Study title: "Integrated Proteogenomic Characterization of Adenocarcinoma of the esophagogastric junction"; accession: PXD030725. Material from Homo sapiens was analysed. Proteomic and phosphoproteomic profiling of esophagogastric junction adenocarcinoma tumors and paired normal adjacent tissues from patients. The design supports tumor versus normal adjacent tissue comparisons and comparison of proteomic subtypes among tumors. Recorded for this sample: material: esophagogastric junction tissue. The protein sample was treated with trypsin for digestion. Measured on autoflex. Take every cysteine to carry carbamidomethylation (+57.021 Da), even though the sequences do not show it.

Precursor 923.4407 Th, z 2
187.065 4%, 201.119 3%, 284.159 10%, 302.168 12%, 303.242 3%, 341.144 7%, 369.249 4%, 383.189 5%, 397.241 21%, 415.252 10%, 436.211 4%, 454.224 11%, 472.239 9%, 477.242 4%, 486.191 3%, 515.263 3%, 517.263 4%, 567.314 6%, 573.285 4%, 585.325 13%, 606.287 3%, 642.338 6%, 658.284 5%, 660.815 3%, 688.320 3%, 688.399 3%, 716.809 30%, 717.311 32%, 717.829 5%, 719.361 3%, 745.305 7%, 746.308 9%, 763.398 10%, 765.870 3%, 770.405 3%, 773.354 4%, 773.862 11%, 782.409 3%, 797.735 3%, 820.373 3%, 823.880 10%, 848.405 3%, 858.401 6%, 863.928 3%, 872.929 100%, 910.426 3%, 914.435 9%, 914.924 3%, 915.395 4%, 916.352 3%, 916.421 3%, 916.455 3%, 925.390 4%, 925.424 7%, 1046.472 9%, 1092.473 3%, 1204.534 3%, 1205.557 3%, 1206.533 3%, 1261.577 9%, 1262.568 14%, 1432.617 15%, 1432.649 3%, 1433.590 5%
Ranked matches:
1) EGITAIGGTSTISSEGTQH - probable, 90%
Modifications: none
Precursor mass error: -4.5 ppm
Matched intensity: 26%
Bond coverage: 8 of 18
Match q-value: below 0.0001
Protein match: Plastin-1 (PLS1, Q14651)
Precursor neutral mass: 1844.867 Da
Residues the ladder does not order: E1-I3, T4-A5, G8-T9, S10-T11, S14-H19
Peak labels:
- 284.159: int STI-H2O
- 302.168: int STI
- 383.189: b4-H2O
- 454.224: b5-H2O
- 472.239: b5
- 567.314: b6-H2O
- 585.325: b6
- 642.338: b7
- 658.284: y6
- 745.305: y7
- 773.862: y16^2
- 782.409: b9-H2O
- 858.401: y8
- 914.435: p-H2O^2
- 914.924: p-NH3^2
- 1046.472: y10
- 1204.534: y12
- 1261.577: y13